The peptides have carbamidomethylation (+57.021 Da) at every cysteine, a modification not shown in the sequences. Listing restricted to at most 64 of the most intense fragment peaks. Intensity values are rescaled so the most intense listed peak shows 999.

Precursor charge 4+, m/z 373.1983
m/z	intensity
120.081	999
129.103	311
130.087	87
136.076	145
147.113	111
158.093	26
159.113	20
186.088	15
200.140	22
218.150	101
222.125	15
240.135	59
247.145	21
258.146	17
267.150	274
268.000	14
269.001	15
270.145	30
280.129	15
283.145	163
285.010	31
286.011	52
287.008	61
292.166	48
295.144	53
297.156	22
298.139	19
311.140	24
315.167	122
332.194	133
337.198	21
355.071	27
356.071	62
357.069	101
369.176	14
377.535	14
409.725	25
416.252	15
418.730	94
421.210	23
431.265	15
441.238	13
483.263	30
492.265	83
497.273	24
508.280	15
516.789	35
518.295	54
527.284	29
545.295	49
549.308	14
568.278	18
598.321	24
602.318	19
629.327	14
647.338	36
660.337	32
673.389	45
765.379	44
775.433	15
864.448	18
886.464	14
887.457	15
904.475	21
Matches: {"FFYKEKESVNAK": "99%"}
Modifications: none
Formula: C70H104N16O20
Precursor mass error: +1.9 ppm
Cleavages seen: 10 of 11
Protein: Ubiquitin carboxyl-terminal hydrolase 14 (USP14, P54578)
Organism: Homo sapiens
Assignments:
mz,ion
120.081,imm. F
129.103,y1-18
130.087,y1-17
136.076,imm. Y
147.113,y1
158.093,internal NA-28
186.088,internal NA
200.140,y2-18
218.150,y2
240.135,internal KE-18
258.146,internal KE
267.150,a2
283.145,internal FY-28
292.166,internal YK
295.144,b2
311.140,internal FY
315.167,y3-17
332.194,y3
421.210,internal YKE
431.265,y4
508.280,y9-17^2+
516.789,y9^2+
518.295,y5
549.308,internal YKEK
568.278,internal FYKE
598.321,y10^2+
629.327,y6-18
647.338,y6
775.433,y7
886.464,y8-18
887.457,y8-17
904.475,y8

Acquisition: This one is from Homo sapiens. The peptides come from proteins digested with trypsin. The technique used to fragment the peptides was HCD.